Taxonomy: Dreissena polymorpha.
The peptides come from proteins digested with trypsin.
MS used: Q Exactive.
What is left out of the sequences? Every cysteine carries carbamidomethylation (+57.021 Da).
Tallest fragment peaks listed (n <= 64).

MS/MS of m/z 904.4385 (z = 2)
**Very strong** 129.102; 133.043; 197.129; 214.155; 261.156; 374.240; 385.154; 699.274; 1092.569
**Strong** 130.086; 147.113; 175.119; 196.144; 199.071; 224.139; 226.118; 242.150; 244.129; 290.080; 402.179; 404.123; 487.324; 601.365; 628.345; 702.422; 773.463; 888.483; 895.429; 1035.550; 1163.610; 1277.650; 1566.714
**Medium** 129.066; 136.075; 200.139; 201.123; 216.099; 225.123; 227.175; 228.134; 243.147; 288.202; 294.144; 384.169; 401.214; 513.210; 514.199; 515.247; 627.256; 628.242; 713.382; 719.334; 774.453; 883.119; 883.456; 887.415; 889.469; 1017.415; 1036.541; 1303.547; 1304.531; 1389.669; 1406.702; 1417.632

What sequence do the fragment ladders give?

Precursor: m/z 904.4385; charge: 2+; neutral mass: 1806.862 Da.

y-ion series, C-terminus onward, starting at 19.018 (water plus a proton):
y1 147.113: +128.095 = K
y2 261.156: +114.043 = N
y3 374.240: +113.084 = L/I
y4 487.324: +113.084 = L/I
y5 601.365: +114.041 = N
y6 702.422: +101.057 = T
y7 773.463: +71.041 = A
y8 888.483: +115.020 = D
y9 1035.550: +147.067 = F
y10 1092.569: +57.019 = G
y11 1163.610: +71.041 = A
y12 1277.650: +114.040 = N
y13 1406.702: +129.052 = E
y14 1566.714: +160.012 = C(+57.02)
MH+ - last y ion: 241.16 = tentatively L/I + Q, order unknown

b-ion ladder, read starting at the N-terminus, from a single proton (1.007):
b2 242.150: +241.143 = tentatively L/I + Q, order unknown
b3 402.179: +160.029 = C(+57.02)

Combined: <241.143>CENAGFDATNLLNK. These steps give only the mass of each gap. I and L are not distinguished.

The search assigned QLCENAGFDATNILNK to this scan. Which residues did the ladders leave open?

The gap of 241.143 is QL, calculated 241.143.
Total: 1806.857 Da calculated, 1806.862 Da from the precursor.

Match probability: 99%
Peak identities: 1092.569 y10, 261.156 y2, 385.154 b3-NH3, 133.043 imm C(cam), 214.155 a2, 374.240 y3, 699.274 b6-NH3, 129.102 y1-H2O, 888.483 y8, 1163.610 y11, 242.150 b2, 290.080 internal CE, 773.463 y7, 147.113 y1, 404.123 internal CEN, 1277.650 y12, 1035.550 y9, 601.365 y5, 702.422 y6, 1566.714 y14, 224.139 b2-H2O, 487.324 y4, 244.129 y2-NH3, 130.086 y1-NH3, 402.179 b3, 895.429 parent-H2O(2+), 513.210 b4-H2O, 228.134 internal NI, 1303.547 b12-H2O, 1017.415 b9-H2O, 1406.702 y13, 1304.531 b12-NH3, 627.256 b5-H2O, 628.242 b5-NH3, 384.169 b3-H2O, 227.175 internal IL, 225.123 b2-NH3, 243.147 y2-H2O, 129.066 internal AG, 1389.669 y13-NH3, 514.199 b4-NH3, 200.139 internal NI-CO, 216.099 internal TN